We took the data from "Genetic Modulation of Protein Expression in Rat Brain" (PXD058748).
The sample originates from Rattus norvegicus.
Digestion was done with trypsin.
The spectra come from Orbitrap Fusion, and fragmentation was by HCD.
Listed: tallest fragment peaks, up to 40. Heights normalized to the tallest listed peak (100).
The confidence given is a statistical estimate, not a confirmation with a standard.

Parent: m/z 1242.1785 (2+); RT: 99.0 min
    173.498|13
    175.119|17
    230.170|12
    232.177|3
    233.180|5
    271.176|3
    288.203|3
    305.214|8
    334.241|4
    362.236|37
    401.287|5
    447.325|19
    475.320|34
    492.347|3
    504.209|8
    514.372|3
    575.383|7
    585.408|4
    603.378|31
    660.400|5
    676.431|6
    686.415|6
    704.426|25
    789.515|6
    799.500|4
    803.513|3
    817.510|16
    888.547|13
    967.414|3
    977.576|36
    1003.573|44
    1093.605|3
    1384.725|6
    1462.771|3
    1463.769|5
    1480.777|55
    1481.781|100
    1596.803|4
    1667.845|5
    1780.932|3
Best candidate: [+304.2071]-GIQTLADPGSFDSSAFALLLR (very strong)
PTMs: a TMTpro tag on the N-terminus | Molecular formula: C106[13C]7H180N26[15N]2O34 | Precursor error: +1.3 ppm | Matched intensity: 71% | Bonds covered: 14 of 20 | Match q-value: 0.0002 | Protein match: COMM domain-containing protein 3 (Commd3, Q6P9U3) | Species: Rattus norvegicus | Observed mass: 2482.342 Da
Peak labels: 175.119 = y1 | 271.176 = y2-17 | 288.203 = y2 | 305.214 = cleaved tag | 334.241 = a1 | 362.236 = b1 | 401.287 = y3 | 447.325 = a2 | 475.320 = b2 | 504.209 = internal-PGSFD | 514.372 = y4 | 575.383 = a3 | 585.408 = y5 | 603.378 = b3 | 676.431 = a4 | 686.415 = b4-18 | 704.426 = b4 | 789.515 = a5 | 799.500 = b5-18 | 803.513 = y7 | 817.510 = b5 | 888.547 = b6 | 977.576 = y9 | 1003.573 = b7 | 1462.771 = y14-18 | 1463.769 = y14-18 13C | 1480.777 = y14